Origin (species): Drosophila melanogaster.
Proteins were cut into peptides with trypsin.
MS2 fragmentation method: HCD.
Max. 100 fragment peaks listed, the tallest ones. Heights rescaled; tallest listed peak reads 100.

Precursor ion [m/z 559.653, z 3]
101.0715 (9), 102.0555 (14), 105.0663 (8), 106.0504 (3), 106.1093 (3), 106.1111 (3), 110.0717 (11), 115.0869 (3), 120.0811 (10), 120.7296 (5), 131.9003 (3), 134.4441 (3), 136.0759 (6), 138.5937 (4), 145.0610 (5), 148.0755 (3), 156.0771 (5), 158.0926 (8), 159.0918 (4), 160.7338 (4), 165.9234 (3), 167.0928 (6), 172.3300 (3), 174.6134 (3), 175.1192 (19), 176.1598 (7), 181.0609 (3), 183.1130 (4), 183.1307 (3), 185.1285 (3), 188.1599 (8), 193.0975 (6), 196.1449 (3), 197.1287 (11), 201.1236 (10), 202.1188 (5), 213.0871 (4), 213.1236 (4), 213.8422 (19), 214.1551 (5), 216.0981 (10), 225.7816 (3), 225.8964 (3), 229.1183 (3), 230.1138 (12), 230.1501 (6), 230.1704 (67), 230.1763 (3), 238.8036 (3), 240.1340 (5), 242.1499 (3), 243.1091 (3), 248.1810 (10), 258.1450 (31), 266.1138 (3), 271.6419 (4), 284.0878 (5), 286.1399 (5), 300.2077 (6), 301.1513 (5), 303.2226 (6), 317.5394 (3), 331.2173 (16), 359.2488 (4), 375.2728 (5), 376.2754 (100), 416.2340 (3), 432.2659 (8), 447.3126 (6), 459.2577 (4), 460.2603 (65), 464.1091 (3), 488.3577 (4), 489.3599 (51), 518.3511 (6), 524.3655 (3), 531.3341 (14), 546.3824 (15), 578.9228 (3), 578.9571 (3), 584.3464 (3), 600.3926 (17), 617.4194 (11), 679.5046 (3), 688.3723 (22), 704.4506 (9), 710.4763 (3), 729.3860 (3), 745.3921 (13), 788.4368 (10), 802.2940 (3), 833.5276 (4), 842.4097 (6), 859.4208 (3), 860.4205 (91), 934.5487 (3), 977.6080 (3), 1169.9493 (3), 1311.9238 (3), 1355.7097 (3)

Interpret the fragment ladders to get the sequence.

For the precursor at m/z 559.653 in charge state 3+, the neutral mass is 1675.937 Da.

y series, reading in from the C-terminus, initial value water plus a proton (19.018):
y1 376.2754: +357.2576 = K(+229.16)
y2 489.3599: +113.0845 = L/I
y3 617.4194: +128.0595 = Q
y4 704.4506: +87.0312 = S
The whole peptide (MH+) lies 972.49 above the last y ion, matching a gap that this step does not resolve

Stepping through the b ions from the N-terminus, beginning from a proton (1.007):
b1 331.2173: +330.2100 = T with the terminal +229.16
b2 460.2603: +129.0430 = E
b4 688.3723: +228.1120 = possibly D + L/I, or E + V, or M + P (order not shown)
b5 745.3921: +57.0198 = G
b6 860.4205: +115.0284 = D

Given the precursor mass, the b ion at 860.4205 and the y ion at 704.4506 break bonds that are 113.08 apart: L/I

Putting the steps together: [TMT6plex]-TE{228.1120}GDLSQLK[TMT6plex]. This is not a full sequence. L is written for L/I.

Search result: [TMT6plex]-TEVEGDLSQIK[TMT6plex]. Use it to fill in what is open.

228.1120: VE, 228.111 by calculation
Total: 1675.940 Da calculated, 1675.937 Da from the precursor.

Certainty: very high
Peak assignments:
- 376.28: y1
- 489.36: y2
- 617.42: y3
- 704.45: y4
- 331.22: b1
- 460.26: b2
- 688.37: b4
- 745.39: b5
- 860.42: b6
- 359.25: y1-NH3
- 600.39: y3-NH3
- 842.41: b6-H2O
- 303.22: a1
- 432.27: a2
- 531.33: a3
- 183.11: internal-LS-H2O
- 201.12: internal-LS
- 214.16: internal-QI-CO
- 216.10: internal-SQ
- 229.12: internal-EV
- 242.15: internal-QI
- 286.14: internal-VEG
- 101.07: immonium Q
- 102.06: immonium E
- 230.17: cleaved tag